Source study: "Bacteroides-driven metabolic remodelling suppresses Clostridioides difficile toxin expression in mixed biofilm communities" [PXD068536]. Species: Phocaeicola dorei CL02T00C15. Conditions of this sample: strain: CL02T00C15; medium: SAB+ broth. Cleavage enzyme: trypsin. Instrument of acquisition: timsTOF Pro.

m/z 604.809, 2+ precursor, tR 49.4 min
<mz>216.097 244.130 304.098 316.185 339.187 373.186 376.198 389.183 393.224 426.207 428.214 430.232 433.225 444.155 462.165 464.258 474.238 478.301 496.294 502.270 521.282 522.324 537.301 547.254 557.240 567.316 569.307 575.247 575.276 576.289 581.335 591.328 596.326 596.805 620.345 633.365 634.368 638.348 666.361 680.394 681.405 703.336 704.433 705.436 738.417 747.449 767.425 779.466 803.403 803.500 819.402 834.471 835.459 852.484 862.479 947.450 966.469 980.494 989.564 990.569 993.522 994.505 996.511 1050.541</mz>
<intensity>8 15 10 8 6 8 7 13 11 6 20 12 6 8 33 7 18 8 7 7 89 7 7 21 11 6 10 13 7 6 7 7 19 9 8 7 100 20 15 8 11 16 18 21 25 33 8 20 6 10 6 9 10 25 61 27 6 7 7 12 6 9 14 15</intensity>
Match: SAGMDILGAAFR
Est. probability: 0.99
Alternatives: n/a
Modifications: none; Monoisotopic mass: 1207.6019 Da; Share of listed intensity explained: 43%; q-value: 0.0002; Neutral mass: 1207.603 Da
Fragment annotation: 216.097 [b3] | 376.198 [y3-NH3] | 393.224 [y3] | 444.155 [b5-H2O] | 462.165 [b5] | 464.258 [y4] | 521.282 [y5] | 547.254 [a6] | 557.240 [b6-H2O] | 575.247 [b6] | 634.368 [y6] | 747.449 [y7] | 862.479 [y8] | 993.522 [y9] | 1050.541 [y10]